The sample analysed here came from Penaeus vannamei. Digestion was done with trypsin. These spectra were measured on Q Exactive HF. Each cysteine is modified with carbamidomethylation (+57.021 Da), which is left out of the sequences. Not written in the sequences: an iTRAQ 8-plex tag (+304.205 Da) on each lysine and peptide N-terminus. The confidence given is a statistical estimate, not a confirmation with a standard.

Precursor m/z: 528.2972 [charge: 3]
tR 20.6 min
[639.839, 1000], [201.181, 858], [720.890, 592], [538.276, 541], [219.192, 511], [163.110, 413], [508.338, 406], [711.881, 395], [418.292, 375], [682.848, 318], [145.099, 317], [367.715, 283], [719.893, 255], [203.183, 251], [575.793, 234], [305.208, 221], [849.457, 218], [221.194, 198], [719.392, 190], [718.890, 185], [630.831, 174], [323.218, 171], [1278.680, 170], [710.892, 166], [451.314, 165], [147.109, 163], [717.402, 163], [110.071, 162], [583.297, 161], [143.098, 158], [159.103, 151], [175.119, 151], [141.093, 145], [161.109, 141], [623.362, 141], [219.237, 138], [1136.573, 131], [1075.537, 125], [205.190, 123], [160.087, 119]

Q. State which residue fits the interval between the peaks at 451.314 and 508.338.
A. They sit 57.024 apart, and that matches glycine (G) (residue mass 57.021).

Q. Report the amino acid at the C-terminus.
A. Lysine [K].

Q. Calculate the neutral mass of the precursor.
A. 1581.870 Da. Working: subtract the proton mass 1.00728 from the m/z, then multiply by 3.

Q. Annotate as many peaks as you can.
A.
mz,ion
451.314,y1
508.338,y2
623.362,y3
849.457,y5
583.297,y7²⁺
418.292,b1
367.715,b3²⁺
1075.537,b6
538.276,b6²⁺
717.402,b3-NH3
305.208,tag ion

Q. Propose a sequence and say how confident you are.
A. LCRPEDGK - high, 99%

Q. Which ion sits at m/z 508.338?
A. The peak at m/z 508.338 is y2: the last 2 residues (GK), charge 1+.

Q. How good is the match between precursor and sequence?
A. By calculation the m/z is 528.2992, which means an error of -3.8 ppm.